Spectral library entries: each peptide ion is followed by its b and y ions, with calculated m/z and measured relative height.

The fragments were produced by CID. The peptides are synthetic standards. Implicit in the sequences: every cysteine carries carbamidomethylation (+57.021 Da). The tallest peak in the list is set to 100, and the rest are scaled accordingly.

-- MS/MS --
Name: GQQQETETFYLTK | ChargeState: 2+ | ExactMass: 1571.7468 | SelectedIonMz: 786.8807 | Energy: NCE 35
1. peak 248.160 11 "y2"
2. peak 314.146 10 "b3"
3. peak 361.245 30 "y3"
4. peak 442.204 7 "b4"
5. peak 524.308 55 "y4"
6. peak 571.247 22 "b5"
7. peak 671.376 27 "y5"
8. peak 672.295 21 "b6"
9. peak 694.341 100 "y11^2"
10. peak 758.370 8 "y12^2"
11. peak 772.424 46 "y6"
12. peak 801.337 7 "b7"
13. peak 901.467 31 "y7"
14. peak 902.385 22 "b8"
15. peak 1002.514 73 "y8"
16. peak 1049.453 24 "b9"
17. peak 1131.557 49 "y9"
18. peak 1212.517 20 "b10"
19. peak 1259.615 40 "y10"
20. peak 1325.601 16 "b11"
21. peak 1387.674 15 "y11"
22. peak 1426.649 10 "b12"

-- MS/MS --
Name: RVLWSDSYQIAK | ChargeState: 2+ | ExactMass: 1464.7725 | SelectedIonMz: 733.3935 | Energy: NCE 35
1. peak 218.150 9 "y2"
2. peak 256.177 2 "b2"
3. peak 331.234 12 "y3"
4. peak 369.261 10 "b3"
5. peak 379.203 3 "b6^2"
6. peak 422.719 4 "b7^2"
7. peak 459.293 5 "y4"
8. peak 504.251 4 "b8^2"
9. peak 555.340 18 "b4"
10. peak 568.280 19 "b9^2"
11. peak 622.356 4 "y5"
12. peak 624.822 15 "b10^2"
13. peak 642.372 10 "b5"
14. peak 660.341 8 "b11^2"
15. peak 709.388 70 "y6"
16. peak 757.399 94 "b6"
17. peak 824.415 4 "y7"
18. peak 844.431 33 "b7"
19. peak 911.447 7 "y8"
20. peak 1007.495 33 "b8"
21. peak 1097.526 5 "y9"
22. peak 1135.553 100 "b9"
23. peak 1210.610 4 "y10"
24. peak 1248.637 64 "b10"
25. peak 1309.679 5 "y11"
26. peak 1319.674 57 "b11"

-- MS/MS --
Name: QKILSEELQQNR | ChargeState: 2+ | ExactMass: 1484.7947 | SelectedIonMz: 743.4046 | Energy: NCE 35
1. peak 257.161 6 "b2"
2. peak 289.162 9 "y2"
3. peak 370.245 25 "b3"
4. peak 417.220 26 "y3"
5. peak 483.329 9 "b4"
6. peak 535.298 8 "b9^2"
7. peak 545.279 42 "y4"
8. peak 570.361 6 "b5"
9. peak 615.328 9 "y10^2"
10. peak 658.363 36 "y5"
11. peak 679.375 13 "y11^2"
12. peak 699.404 8 "b6"
13. peak 787.406 40 "y6"
14. peak 828.446 4 "b7"
15. peak 916.448 40 "y7"
16. peak 941.530 9 "b8"
17. peak 1003.480 100 "y8"
18. peak 1069.589 8 "b9"
19. peak 1116.564 75 "y9"
20. peak 1197.647 4 "b10"
21. peak 1229.648 55 "y10"
22. peak 1311.690 4 "b11"

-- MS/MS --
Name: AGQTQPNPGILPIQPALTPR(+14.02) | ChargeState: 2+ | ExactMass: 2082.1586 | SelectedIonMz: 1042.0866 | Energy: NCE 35
1. peak 358.172 1 "b4"
2. peak 387.235 4 "y3"
3. peak 486.231 12 "b5"
4. peak 500.319 1 "y4"
5. peak 583.283 1 "b6"
6. peak 668.409 36 "y6"
7. peak 693.927 11 "y13^2"
8. peak 697.326 9 "b7"
9. peak 796.468 12 "y7"
10. peak 799.475 32 "y15^2"
11. peak 851.401 4 "b9"
12. peak 909.552 2 "y8"
13. peak 914.028 2 "y17^2"
14. peak 964.485 23 "b10"
15. peak 978.057 6 "y18^2"
16. peak 1006.604 100 "y9"
17. peak 1077.569 37 "b11"
18. peak 1119.688 61 "y10"
19. peak 1232.772 4 "y11"
20. peak 1287.706 10 "b13"
21. peak 1289.794 5 "y12"
22. peak 1386.847 42 "y13"
23. peak 1415.764 20 "b14"
24. peak 1500.890 4 "y14"
25. peak 1583.854 1 "b16"
26. peak 1597.942 62 "y15"
27. peak 1696.938 4 "b17"
28. peak 1726.001 2 "y16"
29. peak 1797.986 6 "b18"

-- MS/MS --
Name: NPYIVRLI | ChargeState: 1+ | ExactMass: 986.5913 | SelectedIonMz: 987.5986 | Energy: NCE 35
1. peak 375.166 27 "b3"
2. peak 401.287 3 "y3"
3. peak 488.250 23 "b4"
4. peak 500.355 8 "y4"
5. peak 587.319 17 "b5"
6. peak 613.440 10 "y5"
7. peak 743.420 100 "b6"
8. peak 776.503 27 "y6"
9. peak 856.504 65 "b7"
10. peak 873.556 21 "y7"